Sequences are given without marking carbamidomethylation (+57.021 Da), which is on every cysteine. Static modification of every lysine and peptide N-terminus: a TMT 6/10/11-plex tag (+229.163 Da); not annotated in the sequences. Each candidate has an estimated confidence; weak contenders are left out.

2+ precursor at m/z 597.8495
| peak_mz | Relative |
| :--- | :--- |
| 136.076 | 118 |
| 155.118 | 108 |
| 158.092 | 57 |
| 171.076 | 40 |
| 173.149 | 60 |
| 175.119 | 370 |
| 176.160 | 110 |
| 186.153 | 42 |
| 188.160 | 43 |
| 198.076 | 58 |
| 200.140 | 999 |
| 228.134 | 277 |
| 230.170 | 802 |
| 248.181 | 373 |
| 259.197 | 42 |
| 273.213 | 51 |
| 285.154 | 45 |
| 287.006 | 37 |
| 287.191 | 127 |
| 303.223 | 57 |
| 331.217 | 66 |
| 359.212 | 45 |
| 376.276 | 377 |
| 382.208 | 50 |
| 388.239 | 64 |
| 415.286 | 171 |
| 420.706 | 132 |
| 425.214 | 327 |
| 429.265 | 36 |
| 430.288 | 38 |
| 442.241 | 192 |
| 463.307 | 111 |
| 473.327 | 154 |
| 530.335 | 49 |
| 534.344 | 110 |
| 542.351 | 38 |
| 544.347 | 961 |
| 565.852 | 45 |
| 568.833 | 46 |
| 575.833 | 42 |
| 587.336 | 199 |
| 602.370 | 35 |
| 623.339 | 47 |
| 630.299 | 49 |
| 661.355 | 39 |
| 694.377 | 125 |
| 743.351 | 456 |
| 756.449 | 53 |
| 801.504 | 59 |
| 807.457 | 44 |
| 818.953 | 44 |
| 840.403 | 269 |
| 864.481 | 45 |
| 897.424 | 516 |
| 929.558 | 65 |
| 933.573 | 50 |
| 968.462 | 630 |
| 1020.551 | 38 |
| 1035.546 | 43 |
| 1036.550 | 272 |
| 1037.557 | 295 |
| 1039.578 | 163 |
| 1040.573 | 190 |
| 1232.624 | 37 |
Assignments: y1 (376.276); y2 (463.307); y3 (534.344); y4 (694.377); y5 (807.457); y6 (864.481); b1 (331.217); b2 (388.239); b4 (661.355); a1 (303.223); a3 (473.327); intact tag (230.170)
Shortlist:
1) TGICASK | 0.90
Monoisotopic mass: 1193.6844 Da
Mass error: +0.0 ppm
Share of listed intensity explained: 19%
Bonds covered: 6 of 6
Taxon: Homo sapiens
Neutral mass: 1193.684 Da
Stretches of unproven order: none

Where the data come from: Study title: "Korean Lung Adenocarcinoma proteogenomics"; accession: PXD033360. The sample material stems from Homo sapiens. Recorded for this sample: material: lung tissue; clinical group: never-smoker lung adenocarcinoma without EGFR or ALK alteration; extract: tryptic peptides, high-pH reversed-phase fraction, global proteome; fraction: 8. Proteolysis was carried out with trypsin. Precursors were fragmented using HCD; instrument: Q Exactive.